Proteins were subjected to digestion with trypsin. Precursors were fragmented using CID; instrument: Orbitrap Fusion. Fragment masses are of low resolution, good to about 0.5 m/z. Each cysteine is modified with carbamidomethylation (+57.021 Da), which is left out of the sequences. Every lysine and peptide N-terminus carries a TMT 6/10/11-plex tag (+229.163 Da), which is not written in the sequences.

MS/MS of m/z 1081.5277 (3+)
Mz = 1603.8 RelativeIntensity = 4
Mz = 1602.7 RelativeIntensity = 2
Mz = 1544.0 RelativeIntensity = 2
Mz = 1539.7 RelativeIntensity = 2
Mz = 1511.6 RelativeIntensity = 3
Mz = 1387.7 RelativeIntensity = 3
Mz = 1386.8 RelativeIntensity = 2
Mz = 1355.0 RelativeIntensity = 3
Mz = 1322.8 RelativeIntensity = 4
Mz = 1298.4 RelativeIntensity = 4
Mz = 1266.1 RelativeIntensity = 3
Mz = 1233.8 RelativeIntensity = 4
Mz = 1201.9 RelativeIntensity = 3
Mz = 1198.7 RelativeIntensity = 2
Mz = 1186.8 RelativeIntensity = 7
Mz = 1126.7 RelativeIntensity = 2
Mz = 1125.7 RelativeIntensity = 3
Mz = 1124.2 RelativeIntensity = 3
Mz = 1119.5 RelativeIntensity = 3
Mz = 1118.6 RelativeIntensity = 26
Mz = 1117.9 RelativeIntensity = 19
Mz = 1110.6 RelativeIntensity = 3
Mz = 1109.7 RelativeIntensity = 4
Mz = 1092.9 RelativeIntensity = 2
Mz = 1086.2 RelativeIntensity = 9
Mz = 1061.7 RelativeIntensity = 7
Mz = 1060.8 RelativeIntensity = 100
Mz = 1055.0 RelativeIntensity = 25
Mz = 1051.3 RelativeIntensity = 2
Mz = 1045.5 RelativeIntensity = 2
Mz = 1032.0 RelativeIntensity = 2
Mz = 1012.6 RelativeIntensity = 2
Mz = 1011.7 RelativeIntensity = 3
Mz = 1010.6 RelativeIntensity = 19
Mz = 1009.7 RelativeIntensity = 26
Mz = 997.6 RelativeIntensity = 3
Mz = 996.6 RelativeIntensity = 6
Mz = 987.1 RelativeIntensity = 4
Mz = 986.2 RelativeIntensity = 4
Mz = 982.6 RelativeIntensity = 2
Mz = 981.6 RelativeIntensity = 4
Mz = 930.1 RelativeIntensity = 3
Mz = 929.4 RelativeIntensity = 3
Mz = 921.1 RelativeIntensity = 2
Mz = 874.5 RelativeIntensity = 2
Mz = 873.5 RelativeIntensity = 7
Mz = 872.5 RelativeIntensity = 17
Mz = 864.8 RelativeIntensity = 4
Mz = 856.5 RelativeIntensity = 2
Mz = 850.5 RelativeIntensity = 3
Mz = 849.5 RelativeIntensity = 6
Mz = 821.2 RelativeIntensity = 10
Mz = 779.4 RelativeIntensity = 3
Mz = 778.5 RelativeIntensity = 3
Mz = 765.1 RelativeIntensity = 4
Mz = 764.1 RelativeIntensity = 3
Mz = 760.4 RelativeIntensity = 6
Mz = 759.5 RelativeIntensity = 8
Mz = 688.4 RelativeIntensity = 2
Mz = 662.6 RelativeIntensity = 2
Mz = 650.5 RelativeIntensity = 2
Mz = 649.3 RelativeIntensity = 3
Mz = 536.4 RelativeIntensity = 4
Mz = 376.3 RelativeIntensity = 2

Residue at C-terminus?
K, that is, lysine.

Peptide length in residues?
The peptide has 25 residues.

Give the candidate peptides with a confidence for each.
* TSAAQAIHPGCGFLSENM(+15.99)EFAELCK (prob. 99%)

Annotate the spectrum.
376.3 = y1+; 536.4 = y2+; 649.3 = y3+; 688.4 = b5+; 759.5 = b6+; 778.5 = y4+; 821.2 = b14++; 849.5 = y5+; 850.5 = y5+ M+1; 872.5 = b7+; 873.5 = b7+ M+1; 981.6 = a8+; 986.2 = b17++; 996.6 = y6+; 997.6 = y6+ M+1; 1009.7 = b8+; 1010.6 = b8+ M+1; 1060.8 = y16-NH3++; 1117.9 = y17++; 1124.2 = b19++; 1125.7 = y7+; 1126.7 = y7+ M+1; 1386.8 = y9+; 1602.7 = y11+

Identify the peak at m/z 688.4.
m/z 688.4, ion b5+, the first 5 residues (TSAAQ), charge 1+.